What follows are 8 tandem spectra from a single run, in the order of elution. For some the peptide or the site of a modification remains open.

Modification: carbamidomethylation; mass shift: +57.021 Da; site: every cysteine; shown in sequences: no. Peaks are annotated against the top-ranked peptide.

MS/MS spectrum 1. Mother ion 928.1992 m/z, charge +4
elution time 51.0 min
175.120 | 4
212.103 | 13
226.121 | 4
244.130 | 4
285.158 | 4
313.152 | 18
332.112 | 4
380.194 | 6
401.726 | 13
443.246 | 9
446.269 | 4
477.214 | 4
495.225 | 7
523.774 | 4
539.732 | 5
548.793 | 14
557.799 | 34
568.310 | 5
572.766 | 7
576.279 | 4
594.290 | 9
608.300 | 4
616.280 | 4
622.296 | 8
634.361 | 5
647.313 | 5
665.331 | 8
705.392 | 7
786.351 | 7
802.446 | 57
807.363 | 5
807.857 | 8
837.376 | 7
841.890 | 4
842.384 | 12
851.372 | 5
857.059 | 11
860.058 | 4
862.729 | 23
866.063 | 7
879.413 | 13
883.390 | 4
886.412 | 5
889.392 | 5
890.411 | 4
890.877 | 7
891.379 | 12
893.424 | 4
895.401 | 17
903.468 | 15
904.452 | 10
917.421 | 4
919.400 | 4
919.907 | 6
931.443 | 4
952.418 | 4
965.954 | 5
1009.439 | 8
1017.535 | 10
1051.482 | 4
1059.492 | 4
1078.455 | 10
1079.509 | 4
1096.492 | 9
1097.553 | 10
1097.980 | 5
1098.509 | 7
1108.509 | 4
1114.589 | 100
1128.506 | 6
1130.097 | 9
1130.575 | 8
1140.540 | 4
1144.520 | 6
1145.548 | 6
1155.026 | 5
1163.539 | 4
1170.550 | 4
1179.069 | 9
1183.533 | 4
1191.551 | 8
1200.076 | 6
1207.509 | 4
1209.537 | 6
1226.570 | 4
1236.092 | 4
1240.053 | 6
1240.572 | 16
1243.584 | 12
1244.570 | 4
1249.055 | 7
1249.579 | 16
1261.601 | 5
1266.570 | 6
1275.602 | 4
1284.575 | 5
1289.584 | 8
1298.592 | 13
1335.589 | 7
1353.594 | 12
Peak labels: y1 +R at 175.120 | y4 +ISA at 446.269 | y6 +ST at 634.361 | y7 +A at 705.392 | y8 +P at 802.446 | y8^2 at 401.726 | y10 +NT at 1017.535 | y11 +P at 1114.589 | y11^2 at 557.799 | y22^2 at 1130.575 | b3 +EIH at 380.194 | b4 +D at 495.225 | b5 +V at 594.290 | b6 +A at 665.331 | b8 +GD at 837.376 | b10 +GD at 1009.439 | b12 +SL at 1209.537 | b13 +G at 1266.570 | b14 +S at 1353.594 | b19^2 at 931.443 | b23^2 at 1163.539 | b25^2 +GN at 1249.055 | b26^2 +V at 1298.592 | b26^3 at 866.063 | y9-18^2 at 443.246 | y11-17 at 1097.553 | y11-18^2 at 548.793 | y23-98^2 at 1130.097 | b4-18 at 477.214 | b5-18 at 576.279 | b6-18 at 647.313 | b11-18 at 1078.455 | b11-18^2 at 539.732 | b12-18 at 1191.551 | b14-18 at 1335.589 | b20-98^2 at 965.954 | b22-18^2 at 1097.980 | b23-17^2 at 1155.026 | b24-17^2 at 1183.533 | b25-98^2 at 1200.076 | b25-18^2 at 1240.053 | b26-18^2 at 1289.584 | int(PN) at 212.103 | int(LGN) at 285.158 | int(PNT) at 313.152 | int(PSLGNV) at 568.310
Proposed peptides:
1) EIHDVAGDGDSLGSPGPTRS[+79.9663]PSLGNVPNTPASTISAR	strong, 85%
2) EIHDVAGDGDSLGSPGPTRSPS[+79.9663]LGNVPNTPASTISAR	very weak, 10%

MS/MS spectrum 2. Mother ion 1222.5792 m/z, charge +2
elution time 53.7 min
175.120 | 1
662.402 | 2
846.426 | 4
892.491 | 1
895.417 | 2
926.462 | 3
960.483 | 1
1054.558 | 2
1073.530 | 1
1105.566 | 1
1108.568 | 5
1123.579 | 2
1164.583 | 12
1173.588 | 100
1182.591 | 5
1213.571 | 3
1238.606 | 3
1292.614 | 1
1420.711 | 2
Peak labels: y1 +R at 175.120 | y6 at 662.402 | y8 +TE at 892.491 | y10 +SE at 1108.568 | y15^2 at 895.417 | b8 at 926.462 | b9 +K at 1054.558 | y12-98 at 1292.614 | y13-98 at 1420.711 | y15-98^2 at 846.426 | y17-98^2 at 960.483 | y19-98^2 at 1073.530 | b10-98 at 1123.579 | b11-98 at 1238.606 | parent-98^2 at 1173.588 | parent-18^2 at 1213.571
Proposed peptides:
1) SLPELDRDKS[+79.9663]DSETEGLVFAR	very strong, 99%

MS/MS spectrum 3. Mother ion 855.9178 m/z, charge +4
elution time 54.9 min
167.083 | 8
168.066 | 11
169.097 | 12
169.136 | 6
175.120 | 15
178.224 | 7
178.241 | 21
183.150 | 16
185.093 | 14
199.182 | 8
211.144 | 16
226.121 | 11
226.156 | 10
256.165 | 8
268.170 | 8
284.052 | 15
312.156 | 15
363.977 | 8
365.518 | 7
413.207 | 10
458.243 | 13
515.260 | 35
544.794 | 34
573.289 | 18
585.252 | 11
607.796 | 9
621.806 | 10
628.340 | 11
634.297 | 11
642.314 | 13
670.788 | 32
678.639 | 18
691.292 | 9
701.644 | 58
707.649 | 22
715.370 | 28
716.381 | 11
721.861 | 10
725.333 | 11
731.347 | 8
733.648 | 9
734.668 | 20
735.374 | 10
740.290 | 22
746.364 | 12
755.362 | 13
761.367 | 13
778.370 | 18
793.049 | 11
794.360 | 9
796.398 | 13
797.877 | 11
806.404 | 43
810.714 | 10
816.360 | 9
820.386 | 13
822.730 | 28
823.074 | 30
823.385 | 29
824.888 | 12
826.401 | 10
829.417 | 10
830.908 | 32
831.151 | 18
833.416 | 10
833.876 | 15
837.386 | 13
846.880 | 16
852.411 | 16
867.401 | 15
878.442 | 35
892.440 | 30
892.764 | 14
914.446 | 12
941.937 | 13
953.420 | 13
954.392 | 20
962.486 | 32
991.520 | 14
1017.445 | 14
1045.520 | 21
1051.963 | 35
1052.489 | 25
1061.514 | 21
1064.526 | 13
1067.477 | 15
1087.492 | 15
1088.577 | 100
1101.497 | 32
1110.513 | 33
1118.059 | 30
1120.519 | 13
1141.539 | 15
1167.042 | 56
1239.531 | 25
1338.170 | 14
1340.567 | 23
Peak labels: y1 +R at 175.120 | y4 +PGE at 458.243 | y5 +G at 515.260 | y6 +L at 628.340 | y7 +S at 715.370 | y8 +Y at 878.442 | y9 +L at 991.520 | y10 +P at 1088.577 | y10^2 at 544.794 | b16^2 at 816.360 | b20^2 at 1017.445 | b20^3 at 678.639 | b21^3 +S at 707.649 | b22^2 +V at 1110.513 | b23^2 +L at 1167.042 | b23^3 at 778.370 | b24^3 +P at 810.714 | b21-18^2 at 1051.963 | b22-98^2 at 1061.514 | b22-18^2 at 1101.497 | b23-98^2 at 1118.059 | int(PAG) at 226.121
Proposed peptides:
1) KAS[+79.9663]NPAGSGPNHHAPQLSSDSVLPLYSLGPGER	weak, 55%
2) KASNPAGS[+79.9663]GPNHHAPQLSSDSVLPLYSLGPGER	very weak, 25%
3) something else	very weak, 20%

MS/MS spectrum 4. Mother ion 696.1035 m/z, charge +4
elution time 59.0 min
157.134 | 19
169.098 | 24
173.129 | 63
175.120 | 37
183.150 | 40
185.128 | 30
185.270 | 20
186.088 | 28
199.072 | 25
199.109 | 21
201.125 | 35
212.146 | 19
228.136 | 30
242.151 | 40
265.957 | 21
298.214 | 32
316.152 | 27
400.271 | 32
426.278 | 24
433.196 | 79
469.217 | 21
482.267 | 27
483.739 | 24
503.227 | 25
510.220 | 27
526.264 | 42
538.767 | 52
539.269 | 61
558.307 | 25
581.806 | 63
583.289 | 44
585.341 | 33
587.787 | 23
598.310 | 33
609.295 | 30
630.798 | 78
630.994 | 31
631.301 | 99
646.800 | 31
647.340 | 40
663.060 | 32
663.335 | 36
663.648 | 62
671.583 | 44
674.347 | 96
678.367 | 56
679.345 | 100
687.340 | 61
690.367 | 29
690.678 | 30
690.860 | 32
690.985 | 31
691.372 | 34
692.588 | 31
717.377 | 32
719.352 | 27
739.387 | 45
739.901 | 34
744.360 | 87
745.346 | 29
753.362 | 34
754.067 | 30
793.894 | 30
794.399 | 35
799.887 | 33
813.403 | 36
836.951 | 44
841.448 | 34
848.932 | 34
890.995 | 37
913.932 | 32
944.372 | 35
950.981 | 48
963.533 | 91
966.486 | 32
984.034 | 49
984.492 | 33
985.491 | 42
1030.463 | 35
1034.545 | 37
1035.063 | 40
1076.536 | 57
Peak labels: y1 +R at 175.120 | y3 +PK at 400.271 | y11^2 at 630.798 | y12^2 +I at 687.340 | y13^2 +N at 744.360 | y14^2 +V at 793.894 | b2 +AL at 185.128 | b3 +I at 298.214 | b4 +Q at 426.278 | b9 at 985.491 | y11-98^2 at 581.806 | y15-18^2 at 841.448 | a2 at 157.134 | y11^2 M+1 at 631.301 | y14^2 M+1 at 794.399
Proposed peptides:
1) ALIQPSQCSPLVNIS[+79.9663]GPLDHSSPKR	moderate, 75%
2) ALIQPSQCSPLVNISGPLDHSS[+79.9663]PKR	very weak, 15%
3) something else	very weak, 10%

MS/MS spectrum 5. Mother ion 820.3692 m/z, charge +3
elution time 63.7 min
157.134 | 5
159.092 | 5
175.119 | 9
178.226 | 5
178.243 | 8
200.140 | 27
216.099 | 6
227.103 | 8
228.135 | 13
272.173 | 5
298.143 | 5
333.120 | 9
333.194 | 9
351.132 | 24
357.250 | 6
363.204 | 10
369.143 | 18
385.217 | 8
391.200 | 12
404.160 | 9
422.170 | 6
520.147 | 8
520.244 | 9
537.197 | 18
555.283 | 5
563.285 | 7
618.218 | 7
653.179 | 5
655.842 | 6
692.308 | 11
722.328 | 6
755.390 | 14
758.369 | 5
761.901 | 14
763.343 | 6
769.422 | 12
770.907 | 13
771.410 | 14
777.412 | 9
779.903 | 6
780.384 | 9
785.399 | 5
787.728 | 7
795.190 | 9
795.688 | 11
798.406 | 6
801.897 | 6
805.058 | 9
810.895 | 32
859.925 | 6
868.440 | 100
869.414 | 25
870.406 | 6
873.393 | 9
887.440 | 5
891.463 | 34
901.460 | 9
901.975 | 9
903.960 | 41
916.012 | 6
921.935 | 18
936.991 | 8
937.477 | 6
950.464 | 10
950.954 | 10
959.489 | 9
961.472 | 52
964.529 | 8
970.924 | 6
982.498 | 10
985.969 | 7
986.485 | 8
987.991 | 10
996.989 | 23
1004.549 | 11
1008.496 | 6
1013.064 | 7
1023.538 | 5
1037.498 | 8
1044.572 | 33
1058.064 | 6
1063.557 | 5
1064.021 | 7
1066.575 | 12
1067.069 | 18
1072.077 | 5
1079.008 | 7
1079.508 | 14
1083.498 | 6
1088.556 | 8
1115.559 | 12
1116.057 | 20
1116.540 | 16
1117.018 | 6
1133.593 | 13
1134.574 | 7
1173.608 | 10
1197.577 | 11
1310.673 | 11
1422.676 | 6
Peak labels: y2 +WK at 333.194 | y4 +TE at 563.285 | y6 +TI at 777.412 | y9 +PGI at 1044.572 | y10 +E at 1173.608 | y11 +H at 1310.673 | y11^2 at 655.842 | y13^2 +AQ at 755.390 | y15^2 +PE at 868.440 | y16^2 +A at 903.960 | y17^2 +D at 961.472 | y18^2 +A at 996.989 | b6 at 653.179 | y14-18^2 at 810.895 | y15-17^2 at 859.925 | y18-18^2 at 987.991 | b4-98 at 369.143 | b5-18 at 520.147 | int(APE) at 298.143 | immonium W at 159.092
Proposed peptides:
1) [-17.0265]-QS[+79.9663]STADAPEAQHEPGITITEWK	weak, 60%
2) [-17.0265]-QSS[+79.9663]TADAPEAQHEPGITITEWK	very weak, 35%
3) [-17.0265]-QSST[+79.9663]ADAPEAQHEPGITITEWK	very weak, 5%

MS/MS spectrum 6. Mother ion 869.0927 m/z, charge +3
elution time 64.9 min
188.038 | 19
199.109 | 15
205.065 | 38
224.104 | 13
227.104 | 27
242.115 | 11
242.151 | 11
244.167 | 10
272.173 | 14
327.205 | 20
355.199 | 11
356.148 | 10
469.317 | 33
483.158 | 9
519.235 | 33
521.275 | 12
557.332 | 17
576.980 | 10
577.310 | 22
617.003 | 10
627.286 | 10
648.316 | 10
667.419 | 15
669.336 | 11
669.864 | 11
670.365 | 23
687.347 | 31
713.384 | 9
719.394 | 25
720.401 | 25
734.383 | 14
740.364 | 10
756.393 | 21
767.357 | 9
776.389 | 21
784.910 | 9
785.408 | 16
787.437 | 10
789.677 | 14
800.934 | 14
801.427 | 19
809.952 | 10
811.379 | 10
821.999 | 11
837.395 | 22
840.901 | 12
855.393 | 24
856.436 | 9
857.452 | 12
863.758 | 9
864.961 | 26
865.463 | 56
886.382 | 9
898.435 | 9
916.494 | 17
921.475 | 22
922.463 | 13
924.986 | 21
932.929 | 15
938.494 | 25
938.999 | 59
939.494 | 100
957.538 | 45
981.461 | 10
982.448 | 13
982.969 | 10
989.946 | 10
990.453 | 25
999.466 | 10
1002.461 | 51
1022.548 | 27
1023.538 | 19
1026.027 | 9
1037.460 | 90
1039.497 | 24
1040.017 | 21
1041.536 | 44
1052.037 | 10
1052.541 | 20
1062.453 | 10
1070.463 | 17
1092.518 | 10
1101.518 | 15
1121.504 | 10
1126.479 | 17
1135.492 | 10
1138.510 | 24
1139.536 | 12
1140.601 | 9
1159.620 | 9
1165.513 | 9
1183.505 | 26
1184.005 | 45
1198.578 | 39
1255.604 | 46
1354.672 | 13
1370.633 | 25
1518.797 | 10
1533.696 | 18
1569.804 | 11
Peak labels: y5 at 557.332 | y9 at 1037.460 | y9^2 at 519.235 | y10 +T at 1138.510 | b4 at 469.317 | b6 +PT at 667.419 | b12 at 1354.672 | b13^2 +L at 734.383 | b14^2 +T at 784.910 | y7-98 at 713.384 | b14-17^2 at 776.389 | int(PEE) at 356.148 | b14^2 M+1 at 785.408
Proposed peptides:
1) KLQVPTPEEMSNLTPESS[+79.9663]PELAK	weak, 55%
2) KLQVPTPEEMSNLTPES[+79.9663]SPELAK	very weak, 35%

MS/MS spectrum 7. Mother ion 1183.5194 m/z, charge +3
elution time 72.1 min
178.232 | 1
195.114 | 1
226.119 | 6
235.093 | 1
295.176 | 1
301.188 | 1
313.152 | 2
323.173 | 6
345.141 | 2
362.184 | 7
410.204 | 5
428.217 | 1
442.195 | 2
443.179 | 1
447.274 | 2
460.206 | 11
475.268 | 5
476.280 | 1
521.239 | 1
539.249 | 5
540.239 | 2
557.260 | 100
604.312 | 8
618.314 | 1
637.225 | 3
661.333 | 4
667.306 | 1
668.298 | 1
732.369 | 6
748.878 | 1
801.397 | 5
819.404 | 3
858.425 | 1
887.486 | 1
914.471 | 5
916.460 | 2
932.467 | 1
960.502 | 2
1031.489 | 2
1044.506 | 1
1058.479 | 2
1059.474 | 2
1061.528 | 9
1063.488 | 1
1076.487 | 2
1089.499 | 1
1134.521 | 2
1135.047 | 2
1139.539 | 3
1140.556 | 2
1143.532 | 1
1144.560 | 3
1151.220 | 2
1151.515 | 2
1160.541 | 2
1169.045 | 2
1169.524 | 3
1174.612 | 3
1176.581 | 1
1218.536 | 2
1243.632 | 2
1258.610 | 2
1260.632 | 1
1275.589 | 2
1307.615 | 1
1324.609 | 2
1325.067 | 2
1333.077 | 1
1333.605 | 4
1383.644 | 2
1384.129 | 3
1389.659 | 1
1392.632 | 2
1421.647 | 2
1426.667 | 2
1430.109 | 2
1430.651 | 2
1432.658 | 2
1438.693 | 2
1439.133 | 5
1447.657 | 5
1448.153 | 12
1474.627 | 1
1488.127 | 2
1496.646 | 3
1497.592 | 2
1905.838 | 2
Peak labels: y2 +SE at 235.093 | y4 +PQ at 460.206 | y5 +P at 557.260 | b3 +[-17.0265]-QLH at 362.184 | b4 +I at 475.268 | b5 +E at 604.312 | b6 +G at 661.333 | b7 +A at 732.369 | b8 +S at 819.404 | b8^2 at 410.204 | b10 +LE at 1061.528 | b11 +L at 1174.612 | b27^2 at 1496.646 | y3-18 at 345.141 | y4-18 at 442.195 | y4-17 at 443.179 | y5-18 at 539.249 | y6-18 at 667.306 | y6-17 at 668.298 | b8-18 at 801.397 | b9-18 at 914.471 | b10-17 at 1044.506 | b12-98 at 1243.632 | b18-98 at 1905.838 | b24-98^2 at 1275.589 | b27-98^2 at 1447.657 | b27-17^2 at 1488.127 | a4 at 447.274 | int(PP) at 195.114 | int(QP) at 226.119 | int(PQS) at 313.152 | int(QPP) at 323.173 | b27-98^2 M+1 at 1448.153
Proposed peptides:
1) [-17.0265]-QLHIEGASLELS[+79.9663]DDDTESKTSDVNDTQPPQSE	weak, 40%
2) [-17.0265]-QLHIEGASLELSDDDTES[+79.9663]KTSDVNDTQPPQSE	very weak, 25%
3) [-17.0265]-QLHIEGASLELSDDDTESKTS[+79.9663]DVNDTQPPQSE	very weak, 15%
4) [-17.0265]-QLHIEGASLELSDDDT[+79.9663]ESKTSDVNDTQPPQSE	very weak, 10%

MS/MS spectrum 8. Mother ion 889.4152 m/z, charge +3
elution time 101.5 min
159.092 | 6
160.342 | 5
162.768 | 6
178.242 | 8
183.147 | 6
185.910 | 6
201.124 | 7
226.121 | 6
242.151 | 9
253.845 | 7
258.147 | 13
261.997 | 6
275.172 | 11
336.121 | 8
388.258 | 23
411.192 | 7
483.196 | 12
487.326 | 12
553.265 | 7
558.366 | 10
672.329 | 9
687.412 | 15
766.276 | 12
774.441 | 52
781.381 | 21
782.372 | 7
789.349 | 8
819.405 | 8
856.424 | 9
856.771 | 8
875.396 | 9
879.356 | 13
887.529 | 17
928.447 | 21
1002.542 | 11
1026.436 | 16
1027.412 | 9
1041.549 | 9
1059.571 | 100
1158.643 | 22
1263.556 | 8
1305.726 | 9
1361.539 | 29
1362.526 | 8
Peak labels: y2 +QK at 275.172 | y3 +I at 388.258 | y4 +V at 487.326 | y5 +A at 558.366 | y6 +E at 687.412 | y7 +S at 774.441 | y8 +I at 887.529 | y9 +D at 1002.542 | y10 +G at 1059.571 | y11 +V at 1158.643 | y12 +F at 1305.726 | b7 at 766.276 | b8 +L at 879.356 | b9 +F at 1026.436 | b12 +YGD at 1361.539 | y2-17 at 258.147 | y10-18 at 1041.549 | b6-98 at 553.265 | b8-98 at 781.381 | b9-98 at 928.447 | b12-98 at 1263.556 | parent-98^3 at 856.771 | int(IS) at 201.124 | int(IQ) at 242.151 | int(YGD) at 336.121
Proposed peptides:
1) ASDS[+79.9663]PIDLFYGDFVGDISEAVIQK	moderate, 75%
2) AS[+79.9663]DSPIDLFYGDFVGDISEAVIQK	very weak, 15%

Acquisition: The sample material stems from Mus musculus. Conditions of this sample: strain: C57; material: sensorimotor cortex homogenate; treatment: alpha-synuclein preformed fibrils; time: 3 months post-injection; extract: phosphopeptide enrichment (PolyMAC). Digestion: trypsin. Instrument: Orbitrap Fusion Lumos, HCD.